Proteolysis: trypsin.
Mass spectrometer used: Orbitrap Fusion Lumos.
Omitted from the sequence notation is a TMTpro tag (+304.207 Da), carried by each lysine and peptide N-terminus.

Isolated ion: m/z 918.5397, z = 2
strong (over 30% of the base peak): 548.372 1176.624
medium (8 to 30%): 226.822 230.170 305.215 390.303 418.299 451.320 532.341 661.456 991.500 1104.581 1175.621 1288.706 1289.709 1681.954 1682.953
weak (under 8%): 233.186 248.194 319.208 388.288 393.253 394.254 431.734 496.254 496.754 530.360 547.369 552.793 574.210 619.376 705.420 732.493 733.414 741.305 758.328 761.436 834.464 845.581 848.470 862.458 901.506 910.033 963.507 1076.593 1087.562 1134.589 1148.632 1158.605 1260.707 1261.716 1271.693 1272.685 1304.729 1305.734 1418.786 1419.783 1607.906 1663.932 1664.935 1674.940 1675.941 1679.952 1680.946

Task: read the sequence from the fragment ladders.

The precursor m/z of 918.5397 at charge 2+ translates to a neutral mass of 1835.065 Da.

y ladder as read from the C-terminus, with water plus a proton (19.018) as the base:
y1 451.320: +432.302 = K(+304.21)
y2 548.372: +97.052 = P
y3 661.456: +113.084 = L/I
y4 732.493: +71.037 = A
y5 845.581: +113.088 = L/I
y(n) 1304.729: +459.148 = an unresolved gap
y(n) 1418.786: +114.057 = N
Step from the final y ion to the whole peptide (MH+): 417.29 = L/I with the terminal +304.21

With a proton (1.007) as the starting point, the b ladder from the N-terminus reads:
b1 418.299: +417.292 = L/I with the terminal +304.21
b2 532.341: +114.042 = N
b3 619.376: +87.035 = S
b4 733.414: +114.038 = N
b5 862.458: +129.044 = E
b6 991.500: +129.042 = E
b7 1104.581: +113.081 = L/I
b8 1175.621: +71.040 = A
b9 1288.706: +113.085 = L/I
MH+ - H2O - last b ion: 529.36 = a gap that may be K(+304.21) + P (this step gives no order)

So the match is INSNEELALPK, and its mass works out to 1835.065 Da. Caveat: nothing in these steps tells L from I.

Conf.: secure
Peaks accounted for:
305.215	cleaved tag
390.303	a1+
418.299	b1+
451.320	y1+
530.360	y2-H2O+
532.341	b2+
548.372	y2+
619.376	b3+
661.456	y3+
705.420	a4+
732.493	y4+
733.414	b4+
834.464	a5+
845.581	y5+
862.458	b5+
910.033	parent-NH3++
963.507	a6+
991.500	b6+
1076.593	a7+
1087.562	b7-NH3+
1104.581	b7+
1158.605	b8-NH3+
1175.621	b8+
1176.624	b8+ isotope
1260.707	a9+
1288.706	b9+
1304.729	y9+
1305.734	y9+ isotope
1418.786	y10+
1419.783	y10+ isotope